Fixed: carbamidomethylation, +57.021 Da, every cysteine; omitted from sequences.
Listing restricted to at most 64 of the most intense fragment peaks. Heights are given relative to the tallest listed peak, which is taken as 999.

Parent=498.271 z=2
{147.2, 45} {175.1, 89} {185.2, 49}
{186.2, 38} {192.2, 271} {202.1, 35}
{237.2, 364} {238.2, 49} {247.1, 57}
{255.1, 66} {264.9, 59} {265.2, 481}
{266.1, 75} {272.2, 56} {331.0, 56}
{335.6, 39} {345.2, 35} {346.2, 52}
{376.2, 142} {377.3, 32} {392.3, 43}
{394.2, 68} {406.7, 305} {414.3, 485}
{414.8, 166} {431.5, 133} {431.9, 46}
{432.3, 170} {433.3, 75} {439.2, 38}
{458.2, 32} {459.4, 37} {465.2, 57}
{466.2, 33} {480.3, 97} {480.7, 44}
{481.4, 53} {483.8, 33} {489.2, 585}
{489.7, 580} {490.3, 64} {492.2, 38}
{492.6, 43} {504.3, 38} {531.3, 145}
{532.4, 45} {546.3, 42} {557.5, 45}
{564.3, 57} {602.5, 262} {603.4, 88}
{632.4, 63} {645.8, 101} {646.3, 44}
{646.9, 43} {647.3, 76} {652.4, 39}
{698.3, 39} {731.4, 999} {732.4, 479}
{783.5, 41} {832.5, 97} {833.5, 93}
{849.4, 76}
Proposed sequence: YTEAVTAIK
Probability: 99%
Competing matches: none
Molecular formula: C45H74N10O15; Bonds covered: 6 of 8; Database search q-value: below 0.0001; Precursor neutral mass: 994.527 Da; Order not shown by the fragments: T6-I8
Fragment assignments: 731.4 y7 | 489.2 p-H2O++ | 265.2 b2 | 732.4 y7 13C | 237.2 a2 | 602.5 y6 | 432.3 y4 | 531.3 y5 | 376.2 b3-H2O | 832.5 y8 | 603.4 y6 13C | 647.3 b6-H2O | 849.4 b8 | 394.2 b3 | 465.2 b4 | 247.1 b2-H2O | 564.3 b5 | 532.4 y5 13C | 147.2 y1 | 546.3 b5-H2O | 377.3 b3-H2O 13C

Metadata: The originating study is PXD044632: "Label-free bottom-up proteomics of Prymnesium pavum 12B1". Material from Prymnesium parvum was analysed. The sample: strain: 12B1; material: lyophilized cell pellet; extract: tryptic peptides (urea/SDS lysate). The peptides result from digestion with trypsin. Run on Orbitrap Fusion, fragmented with CID. Fragment tolerance: 0.5 m/z.